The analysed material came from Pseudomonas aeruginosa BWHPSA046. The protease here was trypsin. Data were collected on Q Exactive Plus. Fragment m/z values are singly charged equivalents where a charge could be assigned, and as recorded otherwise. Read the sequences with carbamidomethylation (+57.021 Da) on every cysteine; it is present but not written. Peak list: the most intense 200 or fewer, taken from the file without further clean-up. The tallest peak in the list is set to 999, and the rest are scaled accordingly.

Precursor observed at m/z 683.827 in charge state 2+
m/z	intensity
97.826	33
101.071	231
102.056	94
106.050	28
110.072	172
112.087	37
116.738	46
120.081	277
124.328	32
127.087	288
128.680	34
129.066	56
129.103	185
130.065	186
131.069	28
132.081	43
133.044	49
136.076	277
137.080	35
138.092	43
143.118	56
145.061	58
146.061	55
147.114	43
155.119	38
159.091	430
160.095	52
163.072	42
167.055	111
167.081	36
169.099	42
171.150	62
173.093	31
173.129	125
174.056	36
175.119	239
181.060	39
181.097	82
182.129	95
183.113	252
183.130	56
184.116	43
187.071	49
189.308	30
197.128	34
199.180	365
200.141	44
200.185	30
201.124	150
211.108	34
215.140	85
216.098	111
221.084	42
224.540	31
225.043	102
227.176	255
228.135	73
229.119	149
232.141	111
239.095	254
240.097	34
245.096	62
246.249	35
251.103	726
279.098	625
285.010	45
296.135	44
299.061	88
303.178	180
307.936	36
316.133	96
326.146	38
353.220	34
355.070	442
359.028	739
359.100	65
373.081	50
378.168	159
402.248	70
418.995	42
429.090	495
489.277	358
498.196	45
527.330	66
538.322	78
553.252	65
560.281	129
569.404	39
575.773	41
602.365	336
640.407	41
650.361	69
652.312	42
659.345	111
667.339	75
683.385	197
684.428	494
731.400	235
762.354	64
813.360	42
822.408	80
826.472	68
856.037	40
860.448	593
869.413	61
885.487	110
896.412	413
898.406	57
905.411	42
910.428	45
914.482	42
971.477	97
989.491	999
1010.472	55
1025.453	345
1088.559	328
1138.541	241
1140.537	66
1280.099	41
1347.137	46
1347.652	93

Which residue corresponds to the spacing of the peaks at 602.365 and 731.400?
The interval measures 129.035 and matches glutamate (E), residue mass 129.043.

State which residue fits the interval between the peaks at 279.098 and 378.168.
Gap: 99.070 | Match: valine (V) | Residue mass: 99.068

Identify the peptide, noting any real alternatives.
DYVEEELSVAGR (99%)

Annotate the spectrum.
102.056 (imm E) | 112.087 (imm R-NH3) | 136.076 (imm Y) | 137.080 (imm Y isotope) | 175.119 (y1) | 228.135 (int. VAG) | 232.141 (y2) | 251.103 (a2) | 279.098 (b2) | 303.178 (y3) | 378.168 (b3) | 402.248 (y4) | 489.277 (y5) | 602.365 (y6) | 731.400 (y7) | 860.448 (y8) | 971.477 (y9-H2O) | 989.491 (y9) | 1088.559 (y10)

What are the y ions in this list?
y1, y2, y3, y4, y5, y6, y7, y8, y9 and y10.